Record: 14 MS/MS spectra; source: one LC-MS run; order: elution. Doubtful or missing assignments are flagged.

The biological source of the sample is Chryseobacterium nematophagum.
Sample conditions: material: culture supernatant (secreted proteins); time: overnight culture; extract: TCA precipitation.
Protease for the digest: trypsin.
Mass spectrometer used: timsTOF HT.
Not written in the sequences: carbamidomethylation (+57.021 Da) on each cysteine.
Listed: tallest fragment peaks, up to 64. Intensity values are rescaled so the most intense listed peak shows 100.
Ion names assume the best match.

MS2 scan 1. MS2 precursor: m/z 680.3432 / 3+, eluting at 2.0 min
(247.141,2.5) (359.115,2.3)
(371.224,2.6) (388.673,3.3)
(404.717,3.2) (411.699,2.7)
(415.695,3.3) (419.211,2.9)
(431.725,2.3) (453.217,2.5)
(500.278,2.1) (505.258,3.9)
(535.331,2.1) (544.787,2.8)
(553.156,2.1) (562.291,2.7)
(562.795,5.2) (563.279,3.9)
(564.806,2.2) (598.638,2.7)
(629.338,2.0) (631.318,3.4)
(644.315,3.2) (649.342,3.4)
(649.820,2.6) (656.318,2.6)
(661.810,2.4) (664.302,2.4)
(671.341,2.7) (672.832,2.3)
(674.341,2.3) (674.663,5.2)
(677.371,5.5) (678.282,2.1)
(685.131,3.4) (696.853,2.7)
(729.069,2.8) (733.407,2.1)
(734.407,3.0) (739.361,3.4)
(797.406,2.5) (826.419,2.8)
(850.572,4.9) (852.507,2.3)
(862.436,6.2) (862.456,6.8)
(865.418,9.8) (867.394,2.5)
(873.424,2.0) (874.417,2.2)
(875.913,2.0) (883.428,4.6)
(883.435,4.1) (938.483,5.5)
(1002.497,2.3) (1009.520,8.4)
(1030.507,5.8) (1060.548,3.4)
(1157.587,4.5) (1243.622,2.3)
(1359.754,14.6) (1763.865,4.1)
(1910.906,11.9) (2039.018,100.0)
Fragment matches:
y6 733.407
y7 862.456
y7^2 431.725
y8 1009.520
y8^2 505.258
y10 1243.622
y12^2 739.361
y15^2 874.417
y16 1910.906
b5 562.291
b6 649.342
b8 883.428
b9 1030.507
b15 1763.865
y5-NH3 629.338
b6-H2O 631.318
b8-H2O 865.418
b15-H2O^2 873.424
a9 1002.497
prec-H2O^3 674.341
prec-NH3^3 674.663
prec 2039.018
Best hit: KYGNVSFSFFESLKEEK (confidence 0.50); KYGNVSFSFFESIKEEK (confidence 0.50)
Leucine and isoleucine cannot be told apart here.

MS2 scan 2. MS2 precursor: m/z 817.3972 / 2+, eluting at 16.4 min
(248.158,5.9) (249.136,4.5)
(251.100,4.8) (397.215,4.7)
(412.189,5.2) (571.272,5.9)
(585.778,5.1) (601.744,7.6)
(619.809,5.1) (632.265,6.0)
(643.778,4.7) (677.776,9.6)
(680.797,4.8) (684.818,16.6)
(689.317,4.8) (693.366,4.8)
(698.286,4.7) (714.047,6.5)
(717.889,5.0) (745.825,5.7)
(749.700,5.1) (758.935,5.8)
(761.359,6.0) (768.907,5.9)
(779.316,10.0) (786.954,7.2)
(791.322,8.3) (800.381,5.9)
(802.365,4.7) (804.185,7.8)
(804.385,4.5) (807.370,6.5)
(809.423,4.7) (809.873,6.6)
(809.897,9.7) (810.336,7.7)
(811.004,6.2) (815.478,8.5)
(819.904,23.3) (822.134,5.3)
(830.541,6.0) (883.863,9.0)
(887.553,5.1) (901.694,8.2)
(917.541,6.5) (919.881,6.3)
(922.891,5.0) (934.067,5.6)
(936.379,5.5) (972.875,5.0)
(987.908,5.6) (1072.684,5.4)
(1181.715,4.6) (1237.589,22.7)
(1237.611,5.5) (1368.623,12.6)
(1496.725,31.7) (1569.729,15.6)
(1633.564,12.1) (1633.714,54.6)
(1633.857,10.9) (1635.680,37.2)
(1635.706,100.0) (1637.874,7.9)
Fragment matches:
y11 1237.589
y12 1368.623
y12^2 684.818
y13 1496.725
b2-NH3 249.136
Best hit: HKMPHELSGGEQQR (confidence 0.90)

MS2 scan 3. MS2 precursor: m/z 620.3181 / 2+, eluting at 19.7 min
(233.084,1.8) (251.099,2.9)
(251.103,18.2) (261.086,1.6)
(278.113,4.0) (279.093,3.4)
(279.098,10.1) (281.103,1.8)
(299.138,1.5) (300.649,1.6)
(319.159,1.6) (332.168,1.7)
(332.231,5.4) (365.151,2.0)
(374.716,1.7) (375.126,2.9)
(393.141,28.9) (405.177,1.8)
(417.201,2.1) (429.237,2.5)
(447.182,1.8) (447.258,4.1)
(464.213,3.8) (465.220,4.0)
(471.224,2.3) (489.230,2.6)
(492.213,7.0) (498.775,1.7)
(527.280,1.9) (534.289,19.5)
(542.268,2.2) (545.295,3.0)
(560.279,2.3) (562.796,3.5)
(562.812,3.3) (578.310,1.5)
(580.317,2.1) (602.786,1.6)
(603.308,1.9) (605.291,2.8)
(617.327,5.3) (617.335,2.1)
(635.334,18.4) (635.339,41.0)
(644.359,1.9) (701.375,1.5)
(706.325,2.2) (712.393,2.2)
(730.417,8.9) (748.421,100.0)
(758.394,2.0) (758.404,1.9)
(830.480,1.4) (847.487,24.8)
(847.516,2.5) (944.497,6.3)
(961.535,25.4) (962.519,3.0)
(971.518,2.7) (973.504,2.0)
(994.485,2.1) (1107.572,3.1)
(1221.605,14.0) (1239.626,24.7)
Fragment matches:
y3 332.231
y4 447.258
y5 534.289
y6 635.334
y7 748.421
y7^2 374.716
y8 847.487
y9 961.535
y10^2 562.796
b2 279.098
b3 393.141
b4 492.213
b5 605.291
y4-H2O 429.237
y6-H2O 617.327
y7-H2O 730.417
y9-NH3 944.497
y10-NH3 1107.572
b2-H2O 261.086
b3-H2O 375.126
a2 251.103
a3 365.151
a4 464.213
prec 1239.626
int(YN) 278.113
int(LTSD) 417.201
Best hit: DYNVLTSDKGK (confidence 0.99)

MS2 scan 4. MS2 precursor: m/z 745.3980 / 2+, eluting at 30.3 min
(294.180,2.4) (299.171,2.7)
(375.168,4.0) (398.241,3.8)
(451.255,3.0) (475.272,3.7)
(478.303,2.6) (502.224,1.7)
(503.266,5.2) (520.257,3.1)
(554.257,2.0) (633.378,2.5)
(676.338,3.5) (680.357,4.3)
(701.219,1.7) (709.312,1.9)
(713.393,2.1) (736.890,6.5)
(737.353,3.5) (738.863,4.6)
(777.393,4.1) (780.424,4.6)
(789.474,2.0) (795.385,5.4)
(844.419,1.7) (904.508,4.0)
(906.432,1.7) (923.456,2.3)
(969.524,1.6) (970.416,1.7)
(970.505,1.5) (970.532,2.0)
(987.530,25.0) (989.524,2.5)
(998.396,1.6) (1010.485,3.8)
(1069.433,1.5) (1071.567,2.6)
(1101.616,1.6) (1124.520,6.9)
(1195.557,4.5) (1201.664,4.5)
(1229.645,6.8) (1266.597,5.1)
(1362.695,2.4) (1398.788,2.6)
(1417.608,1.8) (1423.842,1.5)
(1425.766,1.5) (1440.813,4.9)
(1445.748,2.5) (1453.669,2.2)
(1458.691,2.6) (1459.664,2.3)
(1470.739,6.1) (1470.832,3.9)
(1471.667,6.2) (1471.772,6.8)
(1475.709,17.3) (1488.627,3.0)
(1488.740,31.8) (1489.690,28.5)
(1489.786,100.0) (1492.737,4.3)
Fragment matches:
y4 520.257
y6 676.338
y7 777.393
y9 987.530
y11 1201.664
b4 503.266
b6 713.393
b9 970.532
y9-H2O 969.524
y9-NH3 970.505
a4 475.272
prec-NH3^2 736.890
prec 1489.786
Best hit: KCTLPLTGVNCVK (confidence 0.90)

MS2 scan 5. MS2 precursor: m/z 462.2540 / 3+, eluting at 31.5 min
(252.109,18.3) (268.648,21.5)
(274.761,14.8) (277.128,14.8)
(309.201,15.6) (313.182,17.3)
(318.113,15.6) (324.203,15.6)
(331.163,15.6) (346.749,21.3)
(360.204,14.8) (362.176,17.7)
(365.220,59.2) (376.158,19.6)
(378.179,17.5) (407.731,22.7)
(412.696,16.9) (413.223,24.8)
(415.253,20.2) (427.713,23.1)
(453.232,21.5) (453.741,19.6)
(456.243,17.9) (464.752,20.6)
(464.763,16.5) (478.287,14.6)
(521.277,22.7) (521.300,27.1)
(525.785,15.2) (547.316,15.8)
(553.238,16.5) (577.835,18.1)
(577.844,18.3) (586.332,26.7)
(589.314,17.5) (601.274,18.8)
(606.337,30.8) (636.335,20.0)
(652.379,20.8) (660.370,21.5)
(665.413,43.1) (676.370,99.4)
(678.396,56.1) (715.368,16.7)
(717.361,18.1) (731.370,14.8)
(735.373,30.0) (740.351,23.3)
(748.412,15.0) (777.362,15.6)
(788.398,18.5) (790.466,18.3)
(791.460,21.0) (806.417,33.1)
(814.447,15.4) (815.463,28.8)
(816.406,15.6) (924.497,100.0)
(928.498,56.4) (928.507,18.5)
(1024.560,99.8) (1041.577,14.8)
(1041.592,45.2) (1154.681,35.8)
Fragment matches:
y3 365.220
y7 814.447
y7^2 407.731
y8 928.498
y8^2 464.752
y9 1041.577
y9^2 521.300
y10 1154.681
y10^2 577.835
y6-NH3 660.370
y8-NH3^2 456.243
y9-NH3 1024.560
Best hit: TEIINHQAIAFK (confidence 0.90)

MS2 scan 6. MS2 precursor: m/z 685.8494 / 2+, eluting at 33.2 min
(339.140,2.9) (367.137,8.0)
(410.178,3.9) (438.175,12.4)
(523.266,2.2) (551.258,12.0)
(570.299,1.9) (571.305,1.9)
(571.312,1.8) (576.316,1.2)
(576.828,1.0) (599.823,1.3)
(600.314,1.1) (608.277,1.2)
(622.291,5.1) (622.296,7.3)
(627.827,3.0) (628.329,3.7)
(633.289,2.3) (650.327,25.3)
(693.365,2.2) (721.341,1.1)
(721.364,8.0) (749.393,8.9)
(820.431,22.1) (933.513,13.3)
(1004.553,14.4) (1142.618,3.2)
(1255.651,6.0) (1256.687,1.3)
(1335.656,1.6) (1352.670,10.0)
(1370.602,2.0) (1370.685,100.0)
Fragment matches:
y6 650.327
y7 749.393
y8 820.431
y9 933.513
y10 1004.553
y11^2 571.312
y12^2 599.823
y13 1255.651
y13^2 628.329
b4 367.137
b5 438.175
b6 551.258
b7 622.296
b8 721.364
a4 339.140
a5 410.178
a6 523.266
a8 693.365
prec 1370.685
Best hit: DGGHAIAVPFSSGR (confidence 0.99)

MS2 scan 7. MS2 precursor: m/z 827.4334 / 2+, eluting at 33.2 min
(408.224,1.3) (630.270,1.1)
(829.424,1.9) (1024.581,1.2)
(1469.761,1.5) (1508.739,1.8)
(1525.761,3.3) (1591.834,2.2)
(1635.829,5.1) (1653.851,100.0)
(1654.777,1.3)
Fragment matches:
y3 408.224
y8 1024.581
y13 1525.761
b6 630.270
y13-NH3 1508.739
prec 1653.851
Best hit: KGEEADFKVIEFNK (confidence 0.60); other (confidence 0.40)

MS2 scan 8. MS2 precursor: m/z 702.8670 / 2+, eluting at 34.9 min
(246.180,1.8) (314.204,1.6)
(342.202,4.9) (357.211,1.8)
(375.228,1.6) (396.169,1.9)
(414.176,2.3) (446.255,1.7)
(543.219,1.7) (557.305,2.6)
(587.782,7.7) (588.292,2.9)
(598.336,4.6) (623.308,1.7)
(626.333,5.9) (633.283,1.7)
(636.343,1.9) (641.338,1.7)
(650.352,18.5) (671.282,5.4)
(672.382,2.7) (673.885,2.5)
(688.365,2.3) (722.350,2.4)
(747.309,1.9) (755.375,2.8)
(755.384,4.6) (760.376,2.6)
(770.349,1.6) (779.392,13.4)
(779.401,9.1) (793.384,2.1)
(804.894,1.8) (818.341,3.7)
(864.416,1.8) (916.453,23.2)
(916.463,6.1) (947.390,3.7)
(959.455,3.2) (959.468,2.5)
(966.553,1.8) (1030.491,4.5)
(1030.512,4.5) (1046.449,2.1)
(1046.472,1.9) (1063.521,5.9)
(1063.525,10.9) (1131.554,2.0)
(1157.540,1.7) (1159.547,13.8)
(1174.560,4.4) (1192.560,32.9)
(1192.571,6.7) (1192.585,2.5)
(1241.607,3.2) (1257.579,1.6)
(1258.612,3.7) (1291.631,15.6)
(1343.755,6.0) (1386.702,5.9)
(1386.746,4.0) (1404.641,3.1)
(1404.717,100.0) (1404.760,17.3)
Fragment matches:
y2 246.180
y3 375.228
y4 446.255
y6 650.352
y7 779.392
y8 916.453
y9 1063.521
y10 1192.560
y11 1291.631
b3 342.202
b5 626.333
b6 755.375
b8 959.468
b9 1030.491
b10 1159.547
b11 1258.612
y3-H2O 357.211
y10-H2O 1174.560
y10-H2O^2 587.782
a3 314.204
a5 598.336
a10 1131.554
prec 1404.717
int(EFH-H2O) 396.169
int(EFH) 414.176
int(EFHE) 543.219
Best hit: LVEFHEGFAEVK (confidence 0.99)

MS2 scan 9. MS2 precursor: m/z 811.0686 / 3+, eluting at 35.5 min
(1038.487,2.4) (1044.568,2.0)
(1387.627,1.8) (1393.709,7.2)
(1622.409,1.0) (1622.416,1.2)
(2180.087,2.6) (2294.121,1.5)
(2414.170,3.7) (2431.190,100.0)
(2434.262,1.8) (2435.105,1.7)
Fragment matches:
y10 1044.568
y13 1393.709
y21 2180.087
y22 2294.121
b10 1038.487
b13 1387.627
prec 2431.190
Best hit: HNLGADTTLDPDHPTSATDLALR (confidence 0.60); other (confidence 0.40)

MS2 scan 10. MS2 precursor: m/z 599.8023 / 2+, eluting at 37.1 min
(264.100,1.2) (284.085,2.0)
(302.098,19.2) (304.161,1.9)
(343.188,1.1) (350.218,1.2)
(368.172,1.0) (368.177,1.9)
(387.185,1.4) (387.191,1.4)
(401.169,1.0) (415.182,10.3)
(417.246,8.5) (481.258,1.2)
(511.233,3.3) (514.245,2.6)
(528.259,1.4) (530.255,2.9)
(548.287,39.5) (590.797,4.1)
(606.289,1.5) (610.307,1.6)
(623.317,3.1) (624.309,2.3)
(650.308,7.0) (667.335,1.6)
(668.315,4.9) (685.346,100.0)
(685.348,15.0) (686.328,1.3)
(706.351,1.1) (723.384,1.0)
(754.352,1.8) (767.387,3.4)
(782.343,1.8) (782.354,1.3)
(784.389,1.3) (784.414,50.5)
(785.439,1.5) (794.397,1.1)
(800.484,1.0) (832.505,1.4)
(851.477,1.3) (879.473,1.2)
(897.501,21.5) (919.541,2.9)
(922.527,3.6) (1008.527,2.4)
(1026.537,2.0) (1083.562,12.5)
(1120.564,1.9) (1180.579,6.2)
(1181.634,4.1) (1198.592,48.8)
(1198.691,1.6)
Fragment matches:
y2 304.161
y3 417.246
y4 548.287
y5 685.346
y6 784.414
y7 897.501
y8 1026.537
y9 1083.562
b3 302.098
b4 415.182
b7 782.354
y5-H2O 667.335
y5-NH3 668.315
y6-NH3 767.387
y8-H2O 1008.527
b3-H2O 284.085
a4 387.185
a7 754.352
prec-H2O^2 590.797
prec 1198.592
int(LVH) 350.218
int(VHM) 368.177
int(LVHM) 481.258
int(HMLE) 511.233
Best hit: DGELVHMLER (confidence 0.99)

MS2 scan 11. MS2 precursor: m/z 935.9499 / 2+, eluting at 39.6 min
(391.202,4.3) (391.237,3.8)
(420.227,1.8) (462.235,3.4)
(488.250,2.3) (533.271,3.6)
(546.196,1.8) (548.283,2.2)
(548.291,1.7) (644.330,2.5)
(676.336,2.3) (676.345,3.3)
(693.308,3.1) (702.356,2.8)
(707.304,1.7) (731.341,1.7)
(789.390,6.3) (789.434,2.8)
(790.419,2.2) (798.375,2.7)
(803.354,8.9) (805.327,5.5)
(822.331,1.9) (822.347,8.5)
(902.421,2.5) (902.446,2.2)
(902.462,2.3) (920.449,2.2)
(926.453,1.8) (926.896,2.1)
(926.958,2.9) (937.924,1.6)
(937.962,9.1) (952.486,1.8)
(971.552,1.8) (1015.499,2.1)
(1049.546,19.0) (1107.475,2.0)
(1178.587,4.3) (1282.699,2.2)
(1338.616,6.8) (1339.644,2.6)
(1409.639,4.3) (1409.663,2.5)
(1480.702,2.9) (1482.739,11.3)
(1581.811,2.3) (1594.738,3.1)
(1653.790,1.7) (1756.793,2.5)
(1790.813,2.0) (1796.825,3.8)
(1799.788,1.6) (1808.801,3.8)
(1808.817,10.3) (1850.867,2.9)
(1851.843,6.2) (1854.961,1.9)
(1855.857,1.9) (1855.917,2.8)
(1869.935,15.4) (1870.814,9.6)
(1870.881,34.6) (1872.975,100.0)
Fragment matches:
y3 420.227
y4 548.283
y5 676.345
y6 789.434
y7 952.486
y8 1049.546
y9 1178.587
y10 1338.616
y11 1409.663
y12 1480.702
y13 1594.738
b3 391.202
b4 462.235
b5 533.271
b6 693.308
b7 822.347
b7-NH3 805.327
prec 1870.881
Best hit: IYNAACEPYLQQLCK (confidence 0.99)

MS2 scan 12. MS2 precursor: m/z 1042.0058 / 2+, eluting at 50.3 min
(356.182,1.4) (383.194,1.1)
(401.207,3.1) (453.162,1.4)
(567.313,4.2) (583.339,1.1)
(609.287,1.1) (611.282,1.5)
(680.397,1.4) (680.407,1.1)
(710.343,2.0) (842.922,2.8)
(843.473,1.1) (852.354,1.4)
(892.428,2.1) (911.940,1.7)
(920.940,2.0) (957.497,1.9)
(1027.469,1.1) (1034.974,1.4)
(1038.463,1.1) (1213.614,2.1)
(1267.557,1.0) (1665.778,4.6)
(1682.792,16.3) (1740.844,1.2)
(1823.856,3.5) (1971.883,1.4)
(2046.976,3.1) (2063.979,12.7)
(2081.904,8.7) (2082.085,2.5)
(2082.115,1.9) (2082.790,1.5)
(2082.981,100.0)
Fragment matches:
y5 567.313
y6 680.397
y7 843.473
y8 957.497
y11 1213.614
y15 1682.792
y16^2 892.428
y17^2 920.940
b4 401.207
y15-NH3 1665.778
y17-NH3 1823.856
y17-H2O^2 911.940
b4-H2O 383.194
b6-H2O 609.287
prec 2082.981
Best hit: EIGTPENENAANYISSVFK (confidence 0.90)

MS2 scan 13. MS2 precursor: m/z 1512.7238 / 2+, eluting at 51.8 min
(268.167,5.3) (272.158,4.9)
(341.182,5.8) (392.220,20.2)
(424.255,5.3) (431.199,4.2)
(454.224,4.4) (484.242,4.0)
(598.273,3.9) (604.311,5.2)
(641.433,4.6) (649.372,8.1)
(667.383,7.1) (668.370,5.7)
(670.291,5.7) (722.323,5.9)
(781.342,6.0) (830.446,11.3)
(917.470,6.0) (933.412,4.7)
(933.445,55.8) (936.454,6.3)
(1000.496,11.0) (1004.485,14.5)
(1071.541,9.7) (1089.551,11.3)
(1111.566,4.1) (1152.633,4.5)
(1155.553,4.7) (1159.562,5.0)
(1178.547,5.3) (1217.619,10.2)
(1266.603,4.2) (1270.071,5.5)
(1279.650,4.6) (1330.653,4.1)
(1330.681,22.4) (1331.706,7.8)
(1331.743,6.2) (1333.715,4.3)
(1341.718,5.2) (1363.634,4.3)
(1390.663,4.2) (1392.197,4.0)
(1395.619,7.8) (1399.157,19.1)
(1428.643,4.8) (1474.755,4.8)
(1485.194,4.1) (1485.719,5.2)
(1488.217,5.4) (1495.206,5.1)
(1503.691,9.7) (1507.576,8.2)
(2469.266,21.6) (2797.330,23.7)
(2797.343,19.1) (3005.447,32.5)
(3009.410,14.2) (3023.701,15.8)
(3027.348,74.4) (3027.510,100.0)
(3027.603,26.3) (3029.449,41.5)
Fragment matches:
y4 392.220
y9 933.445
y10 1004.485
y29 2797.330
y29^2 1399.157
b4 424.255
b7 667.383
b8 830.446
b9 917.470
b11 1089.551
b13 1217.619
b14 1330.681
y29-NH3^2 1390.663
b7-H2O 649.372
b10-H2O 1000.496
b11-H2O 1071.541
prec-H2O^2 1503.691
int(PVA) 268.167
Best hit: INPVATAYSTAGAIGGWDSSTAPNGSWSASK (confidence 0.90)

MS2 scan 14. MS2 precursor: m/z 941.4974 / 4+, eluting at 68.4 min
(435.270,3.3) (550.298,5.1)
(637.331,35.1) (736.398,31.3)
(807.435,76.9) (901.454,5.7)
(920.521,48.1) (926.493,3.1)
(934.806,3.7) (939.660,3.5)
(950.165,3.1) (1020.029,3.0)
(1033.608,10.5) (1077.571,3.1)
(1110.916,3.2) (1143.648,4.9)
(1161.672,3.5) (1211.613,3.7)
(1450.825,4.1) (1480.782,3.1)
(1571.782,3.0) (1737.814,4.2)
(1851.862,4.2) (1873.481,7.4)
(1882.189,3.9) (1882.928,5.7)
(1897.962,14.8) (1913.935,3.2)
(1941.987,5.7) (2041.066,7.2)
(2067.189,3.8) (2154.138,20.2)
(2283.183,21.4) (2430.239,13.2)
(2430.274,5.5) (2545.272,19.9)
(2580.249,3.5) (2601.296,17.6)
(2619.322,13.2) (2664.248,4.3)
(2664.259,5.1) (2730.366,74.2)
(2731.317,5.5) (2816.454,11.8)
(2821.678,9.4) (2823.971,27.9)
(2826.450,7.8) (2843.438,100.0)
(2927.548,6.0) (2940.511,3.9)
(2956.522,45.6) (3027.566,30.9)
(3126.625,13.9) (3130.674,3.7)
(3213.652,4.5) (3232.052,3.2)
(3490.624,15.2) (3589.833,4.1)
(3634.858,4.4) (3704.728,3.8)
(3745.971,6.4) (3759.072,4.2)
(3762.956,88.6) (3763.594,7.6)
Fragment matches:
y3 435.270
y4 550.298
y5 637.331
y6 736.398
y7 807.435
y8 920.521
y9 1033.608
y10 1161.672
y13 1480.782
y25 2940.511
y31 3634.858
b16 1941.987
b17 2041.066
b18 2154.138
b18^2 1077.571
b19 2283.183
b20 2430.239
b21 2545.272
b23 2730.366
b24 2843.438
b25 2956.522
b26 3027.566
b27 3126.625
b28 3213.652
y10-H2O 1143.648
prec 3762.956
Best hit: KENIQLPSIYFAHDREVIEFDGQLIAVSDFIR (confidence 0.99)